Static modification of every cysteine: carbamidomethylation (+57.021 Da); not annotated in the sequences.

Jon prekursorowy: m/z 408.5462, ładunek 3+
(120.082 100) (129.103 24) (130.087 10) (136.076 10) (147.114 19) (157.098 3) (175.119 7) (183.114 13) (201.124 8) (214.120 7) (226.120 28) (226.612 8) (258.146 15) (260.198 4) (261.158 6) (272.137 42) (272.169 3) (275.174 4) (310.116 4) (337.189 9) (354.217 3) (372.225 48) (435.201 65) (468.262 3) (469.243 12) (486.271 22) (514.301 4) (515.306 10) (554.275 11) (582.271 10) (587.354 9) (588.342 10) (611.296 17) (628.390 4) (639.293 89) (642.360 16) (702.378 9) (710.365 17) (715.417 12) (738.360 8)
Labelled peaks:
- 147.114: y1 +K
- 275.174: y2 +Q
- 372.225: y3 +P
- 486.271: y4 +N
- 642.360: y6 +GV
- 272.137: b2 +RD
- 435.201: b3 +Y
- 582.271: b4 +F
- 639.293: b5 +G
- 738.360: b6 +V
- 129.103: y1-H2O
- 130.087: y1-NH3
- 258.146: y2-NH3
- 354.217: y3-H2O
- 468.262: y4-H2O
- 469.243: y4-NH3
- 554.275: a4
- 611.296: a5
- 710.365: a6
- 157.098: internal GV
- 214.120: internal VN
- 226.120: internal PQ
- 120.082: immonium F
- 136.076: immonium Y
Top candidate: RDYFGVNPQK [very high]
Calculated mass: 1222.6095 Da | Precursor error: +6.0 ppm | Intensity explained: 83% | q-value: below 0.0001 | Observed mass: 1222.617 Da

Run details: Species sampled: Arabidopsis thaliana. The sample: strain: Col-0; genotype: wild type; material: seedlings (cotyledons); treatment: lincomycin; time: 6 days after sowing; extract: soluble protein fraction. The peptides come from proteins digested with trypsin. Instrument: Q Exactive.